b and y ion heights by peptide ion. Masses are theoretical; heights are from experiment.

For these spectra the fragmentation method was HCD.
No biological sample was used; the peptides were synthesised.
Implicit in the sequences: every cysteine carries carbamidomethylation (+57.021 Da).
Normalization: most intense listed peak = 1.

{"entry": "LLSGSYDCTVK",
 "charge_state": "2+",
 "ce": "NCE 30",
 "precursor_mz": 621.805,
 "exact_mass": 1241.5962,
 "mass": [147.113,227.175,246.181,314.207,347.229,436.695,507.260,508.721,621.324,785.350,872.382,929.403,1016.435,1129.519],
 "int": [0.030,0.230,0.010,0.030,0.020,0.010,0.080,0.010,0.060,0.080,0.090,0.200,1.000,0.080],
 "ion": ["y1","b2","y2","b3","y3","y7(2+)","y4","y9(2+)","b6","y6","y7","y8","y9","y10"]}

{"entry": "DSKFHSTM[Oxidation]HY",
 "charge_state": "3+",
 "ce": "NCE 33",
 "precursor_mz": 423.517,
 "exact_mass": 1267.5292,
 "mass": [182.081,203.066,308.148,319.140,331.161,351.664,402.188,466.175,469.695,478.230,533.742,544.235,567.223,577.258,615.289,654.255,791.314,938.383],
 "int": [1.000,0.200,0.260,0.620,0.040,0.080,0.480,0.100,0.240,0.100,0.200,0.040,0.120,0.120,0.080,0.260,0.060,0.040],
 "ion": ["y1","b2","b5(2+)","y2","b3","b6(2+)","b7(2+)","y3","y7(2+)","b4","y8(2+)","b9(2+)","y4","y9(2+)","b5","y5","y6","y7"]}

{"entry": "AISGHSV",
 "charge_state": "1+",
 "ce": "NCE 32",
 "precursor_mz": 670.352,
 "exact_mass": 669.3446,
 "mass": [185.128,205.118,272.160,329.182,342.177,399.199,466.241,486.231,553.273,599.315],
 "int": [0.070,0.020,0.020,0.020,0.620,0.300,1.000,0.760,0.780,0.060],
 "ion": ["b2","y2","b3","b4","y3","y4","b5","y5","b6","y6"]}

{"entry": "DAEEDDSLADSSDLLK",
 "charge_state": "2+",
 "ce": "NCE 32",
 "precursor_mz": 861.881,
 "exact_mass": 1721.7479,
 "mass": [147.113,187.071,260.197,316.114,373.281,445.157,488.308,575.340,662.372,675.210,762.242,777.399,848.436,961.520,1048.552,1163.579,1278.606,1407.649],
 "int": [0.200,0.790,0.190,0.420,0.160,0.100,0.100,0.140,0.450,0.050,0.080,0.550,1.000,0.360,0.340,0.270,0.510,0.230],
 "ion": ["y1","b2","y2","b3","y3","b4","y4","y5","y6","b6","b7","y7","y8","y9","y10","y11","y12","y13"]}

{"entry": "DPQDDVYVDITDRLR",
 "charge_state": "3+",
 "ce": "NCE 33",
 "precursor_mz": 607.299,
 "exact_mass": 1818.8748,
 "mass": [175.119,213.087,222.656,288.203,330.693,341.146,387.235,444.304,444.749,456.173,494.283,571.199,575.814,625.349,660.379,670.268,682.862,740.376,773.463,804.405,852.931,888.490,932.400,987.558],
 "int": [0.110,0.170,0.130,0.040,0.010,0.110,0.590,0.180,0.100,0.080,0.210,0.030,0.610,0.550,0.020,0.020,0.510,1.000,0.040,0.500,0.020,0.020,0.010,0.020],
 "ion": ["y1","b2","y3(2+)","y2","y5(2+)","b3","y6(2+)","y3","y7(2+)","b4","y8(2+)","b5","y9(2+)","y10(2+)","y5","b6","y11(2+)","y12(2+)","y6","y13(2+)","y14(2+)","y7","b8","y8"]}

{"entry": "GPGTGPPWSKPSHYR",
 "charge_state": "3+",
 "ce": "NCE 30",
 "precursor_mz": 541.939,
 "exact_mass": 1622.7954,
 "mass": [155.081,175.119,212.103,238.124,313.151,330.167,338.182,370.172,437.730,475.241,530.770,562.273,579.296,627.823,656.333,659.326,706.857,735.368,787.421,874.453,965.484,1060.532,1157.585],
 "int": [0.390,0.110,0.170,0.060,0.120,0.140,0.020,0.020,0.020,0.050,0.050,0.060,0.240,0.800,0.730,0.750,0.260,1.000,0.090,0.190,0.020,0.050,0.150],
 "ion": ["b2","y1","b3","y3(2+)","b4","y5(2+)","y2","b5","y7(2+)","y3","y8(2+)","y4","y9(2+)","y10(2+)","y11(2+)","y5","y12(2+)","y13(2+)","y6","y7","b10","y8","y9"]}

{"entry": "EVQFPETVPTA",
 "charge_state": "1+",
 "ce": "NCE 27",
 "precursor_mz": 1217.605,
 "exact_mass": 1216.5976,
 "mass": [229.118,288.155,357.177,387.224,504.245,601.298,714.367,730.341,831.388,861.435,930.457,989.494],
 "int": [0.020,0.260,0.470,0.050,0.380,0.070,0.650,0.080,0.370,0.160,1.000,0.020],
 "ion": ["b2","y3","b3","y4","b4","b5","y7","b6","b7","y8","b8","y9"]}

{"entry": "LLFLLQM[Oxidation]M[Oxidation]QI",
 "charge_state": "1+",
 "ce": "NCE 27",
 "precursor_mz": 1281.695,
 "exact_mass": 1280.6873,
 "mass": [227.175,260.160,374.244,407.196,487.328,554.231,600.412,682.290,728.471,795.374,875.506,908.458,1022.541,1055.526,1150.600],
 "int": [0.080,0.180,0.560,0.330,0.580,1.000,0.320,0.600,0.350,0.530,0.530,0.200,0.300,0.160,0.240],
 "ion": ["b2","y2","b3","y3","b4","y4","b5","y5","b6","y6","b7","y7","b8","y8","b9"]}

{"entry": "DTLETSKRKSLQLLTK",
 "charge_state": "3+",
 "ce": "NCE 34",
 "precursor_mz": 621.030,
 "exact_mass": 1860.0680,
 "mass": [147.113,217.082,248.160,330.166,361.245,459.209,530.293,607.901,651.417,694.381,701.941,750.923,766.462,807.465,823.004,857.989],
 "int": [1.000,0.648,0.595,0.068,0.149,0.068,0.068,0.068,0.189,0.095,0.716,0.189,0.973,0.108,0.797,0.054],
 "ion": ["y1","b2","y2","b3","y3","b4","b9(2+)","y10(2+)","y11(2+)","b12(2+)","y12(2+)","b13(2+)","y13(2+)","b14(2+)","y14(2+)","b15(2+)"]}

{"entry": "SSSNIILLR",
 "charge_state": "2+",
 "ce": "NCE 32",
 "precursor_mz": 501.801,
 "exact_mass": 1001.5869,
 "mass": [175.071,175.119,288.203,376.146,401.287,489.230,514.371,627.455,741.498,828.530,915.562],
 "int": [0.190,0.160,0.120,0.070,0.430,0.070,1.000,0.320,0.260,0.390,0.030],
 "ion": ["b2","y1","y2","b4","y3","b5","y4","y5","y6","y7","y8"]}

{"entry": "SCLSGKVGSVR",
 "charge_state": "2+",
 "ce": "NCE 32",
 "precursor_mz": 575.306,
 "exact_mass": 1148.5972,
 "mass": [175.119,248.070,274.187,323.206,351.716,361.154,361.219,395.233,418.241,448.186,451.775,517.309,531.790,633.302,645.404,702.426,732.371,789.458,902.542,975.493],
 "int": [0.110,0.750,0.020,0.010,0.030,0.160,0.030,0.100,0.250,0.060,0.250,0.310,0.210,0.020,0.080,0.440,0.060,1.000,0.540,0.010],
 "ion": ["y1","b2","y2","y6(2+)","y7(2+)","b3","y3","y8(2+)","y4","b4","y9(2+)","y5","y10(2+)","b6","y6","y7","b7","y8","y9","b10"]}

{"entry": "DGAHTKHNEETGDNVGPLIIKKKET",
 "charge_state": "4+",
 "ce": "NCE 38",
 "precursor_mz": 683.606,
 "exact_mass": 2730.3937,
 "mass": [120.066,173.056,244.093,373.742,377.203,381.152,430.284,431.202,482.199,495.723,502.878,505.298,535.353,560.244,563.863,610.294,610.768,633.393,639.279,696.792,746.477,753.814,803.348,831.859,859.561,880.385,1069.698,1126.719],
 "int": [0.140,0.100,0.100,0.090,0.180,0.150,0.100,0.070,0.110,0.080,0.040,0.180,0.120,0.110,0.110,0.100,0.090,0.300,0.160,0.540,0.320,1.000,0.080,0.230,0.150,0.060,0.060,0.080],
 "ion": ["y1","b2","b3","y6(2+)","y3","b4","y7(2+)","b8(2+)","b5","b9(2+)","b14(3+)","y4","y9(2+)","b10(2+)","y10(2+)","b6","b11(2+)","y5","b12(2+)","b13(2+)","y6","b14(2+)","b15(2+)","b16(2+)","y7","b17(2+)","y9","y10"]}

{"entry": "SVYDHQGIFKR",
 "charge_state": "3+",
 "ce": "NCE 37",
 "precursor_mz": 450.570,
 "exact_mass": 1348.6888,
 "mass": [175.119,187.108,225.645,303.214,374.727,443.256,450.282,500.770,563.366,582.301,620.388,631.836,748.446,885.505,1000.532],
 "int": [0.450,0.150,0.020,0.090,0.020,0.430,0.280,0.140,0.090,0.140,1.000,0.010,0.810,0.140,0.050],
 "ion": ["y1","b2","y3(2+)","y2","y6(2+)","y7(2+)","y3","y8(2+)","y4","y9(2+)","y5","y10(2+)","y6","y7","y8"]}

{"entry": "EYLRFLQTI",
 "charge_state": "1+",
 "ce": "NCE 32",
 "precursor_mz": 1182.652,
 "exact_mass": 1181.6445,
 "mass": [293.113,406.197,562.298,709.367,777.462,822.451,950.509,1051.557,1053.609],
 "int": [0.450,0.290,0.780,0.240,0.300,0.230,0.580,0.580,1.000],
 "ion": ["b2","b3","b4","b5","y6","b6","b7","b8","y8"]}